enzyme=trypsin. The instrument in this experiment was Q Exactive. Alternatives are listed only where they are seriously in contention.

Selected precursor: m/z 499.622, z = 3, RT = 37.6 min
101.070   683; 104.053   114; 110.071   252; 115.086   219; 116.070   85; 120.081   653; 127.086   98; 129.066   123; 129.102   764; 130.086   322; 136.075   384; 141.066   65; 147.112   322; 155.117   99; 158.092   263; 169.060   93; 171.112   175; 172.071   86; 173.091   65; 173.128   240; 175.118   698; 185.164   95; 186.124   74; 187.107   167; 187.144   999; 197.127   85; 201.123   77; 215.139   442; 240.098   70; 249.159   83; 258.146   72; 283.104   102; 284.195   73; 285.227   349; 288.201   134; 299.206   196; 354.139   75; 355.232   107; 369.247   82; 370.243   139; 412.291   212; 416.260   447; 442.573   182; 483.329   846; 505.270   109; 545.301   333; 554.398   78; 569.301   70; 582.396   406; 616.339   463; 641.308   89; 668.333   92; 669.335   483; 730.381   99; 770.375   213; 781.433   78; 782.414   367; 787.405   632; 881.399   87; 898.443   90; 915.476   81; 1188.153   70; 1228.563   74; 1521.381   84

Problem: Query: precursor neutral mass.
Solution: The expression (m/z − 1.00728) × 3 evaluates to 1495.844 Da.

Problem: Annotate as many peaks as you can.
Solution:
  175.118 y1 +R
  288.201 y2 +L
  416.260 y3 +Q
  545.301 y4 +E
  616.339 y5 +A
  730.381 y6 +N
  787.405 y7 +G
  186.124 b2 +KG
  299.206 b3 +I
  412.291 b4 +I
  483.329 b5 +A
  582.396 b6 +V
  158.092 y1-NH3
  770.375 y7-NH3
  898.443 y8-NH3
  554.398 a6
  284.195 internal-GII
  355.232 internal-GIIA
  101.070 imm(Q)

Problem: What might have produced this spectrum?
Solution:
1. KGIIAVQGNAEQLR (confident, 99%)

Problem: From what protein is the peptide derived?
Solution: ABC transporter domain-containing protein (HMPREF9195_02173, A0AA87TDZ1, Treponema medium), residues 202 to 215.

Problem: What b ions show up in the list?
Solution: b2, b3, b4, b5 and b6.

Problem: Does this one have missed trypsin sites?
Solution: missed=1; after K1.